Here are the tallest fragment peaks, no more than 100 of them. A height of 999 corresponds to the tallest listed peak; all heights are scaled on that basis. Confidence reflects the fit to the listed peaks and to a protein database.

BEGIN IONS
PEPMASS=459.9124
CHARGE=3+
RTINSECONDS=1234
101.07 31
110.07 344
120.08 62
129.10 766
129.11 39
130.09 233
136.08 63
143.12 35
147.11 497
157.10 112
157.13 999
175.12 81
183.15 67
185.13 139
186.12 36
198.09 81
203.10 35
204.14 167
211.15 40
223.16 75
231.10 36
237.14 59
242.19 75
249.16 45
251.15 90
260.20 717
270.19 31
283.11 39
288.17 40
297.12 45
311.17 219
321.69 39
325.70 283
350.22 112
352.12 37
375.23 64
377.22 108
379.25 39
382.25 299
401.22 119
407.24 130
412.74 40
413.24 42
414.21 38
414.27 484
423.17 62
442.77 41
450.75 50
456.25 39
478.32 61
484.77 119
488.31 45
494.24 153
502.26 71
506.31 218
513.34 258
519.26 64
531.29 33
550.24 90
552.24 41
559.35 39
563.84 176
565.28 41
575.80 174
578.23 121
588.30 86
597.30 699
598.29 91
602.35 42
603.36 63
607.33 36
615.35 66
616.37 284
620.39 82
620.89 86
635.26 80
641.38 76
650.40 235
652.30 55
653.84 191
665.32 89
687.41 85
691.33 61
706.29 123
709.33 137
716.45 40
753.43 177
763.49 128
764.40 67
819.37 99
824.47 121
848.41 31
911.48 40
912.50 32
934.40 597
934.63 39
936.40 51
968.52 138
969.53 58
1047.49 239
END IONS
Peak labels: 110.07 immonium H, 129.10 y(1)-H2O, 130.09 y(1)-NH3, 147.11 y(1), 157.13 a(2), 185.13 b(2), 242.19 y(2)-H2O, 260.20 y(2), 283.11 internal-D[-18.0106]GAG, 375.23 y(3), 377.22 y(7)^2, 412.74 y(8)^2, 413.24 internal-ALDL, 456.25 y(9)^2, 484.77 y(10)^2, 488.31 y(4), 559.35 y(5), 588.30 y(13)-H2O^2, 597.30 y(13)^2, 616.37 y(6), 653.84 y(14)^2, 753.43 y(7), 819.37 b(10), 824.47 y(8), 968.52 y(10)
What it could be:
- ALD[-18.0106]GAGSAHGALDLK (confidence 0.85)
PTMs: dehydration on D3 | Molecular formula: C59H96N18O20 | Calculated mass: 1376.7048 Da | Intensity explained: 45% | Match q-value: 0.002 | Protein: Carboxymuconolactone decarboxylase family protein (C3Y92_16975, A0A4P6HQ56) | Location: 32-46 | Measured neutral mass: 1376.715 Da

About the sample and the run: Experimental condition: material: cells; genotype: wild type; treatment: electron donor: methanol; dose: 20 mM; medium: sulfate basal medium with cobalt and vitamin B12; time: mid-exponential phase. Enzyme used for proteolysis: trypsin. Measured on Orbitrap Exploris 480 (HCD).